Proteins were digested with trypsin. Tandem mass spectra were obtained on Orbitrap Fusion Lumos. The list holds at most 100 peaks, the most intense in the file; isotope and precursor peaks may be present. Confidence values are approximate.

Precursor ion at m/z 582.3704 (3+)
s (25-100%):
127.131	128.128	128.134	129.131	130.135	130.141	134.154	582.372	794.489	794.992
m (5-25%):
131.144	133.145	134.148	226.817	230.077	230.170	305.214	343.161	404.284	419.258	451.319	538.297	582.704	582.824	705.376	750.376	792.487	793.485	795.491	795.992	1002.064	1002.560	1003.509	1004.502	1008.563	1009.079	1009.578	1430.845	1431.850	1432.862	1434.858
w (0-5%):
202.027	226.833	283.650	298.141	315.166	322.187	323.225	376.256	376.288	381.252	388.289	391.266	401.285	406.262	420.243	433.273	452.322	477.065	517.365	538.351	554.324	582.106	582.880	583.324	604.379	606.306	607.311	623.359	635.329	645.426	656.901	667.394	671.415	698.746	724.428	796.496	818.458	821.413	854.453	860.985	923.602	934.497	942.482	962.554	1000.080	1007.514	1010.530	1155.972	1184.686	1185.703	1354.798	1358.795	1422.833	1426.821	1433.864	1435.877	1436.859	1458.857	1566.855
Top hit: [+304.2071]-VLK[+304.2071]EESK[+304.2071], 0.90
Calculated monoisotopic mass: 1744.0916 Da
Precursor error: -1.3 ppm
Share of listed intensity explained: 56%
Residues the ladder does not order: K3-E4
Marked peaks: reporter ion = 127.131 | reporter ion = 128.128 | reporter ion = 128.134 | reporter ion = 129.131 | reporter ion = 130.135 | reporter ion = 130.141 | reporter ion = 131.144 | reporter ion = 133.145 | reporter ion = 134.148 | reporter ion = 134.154 | tag ion = 305.214 | a1 = 376.288 | b1 = 404.284 | y1 = 451.319 | y1 13C = 452.322 | b2 = 517.365 | y2 = 538.351 | prec^3 = 582.372 | prec^3 13C = 582.704 | b5^2 = 604.379 | y3 = 667.394 | y6^2 = 671.415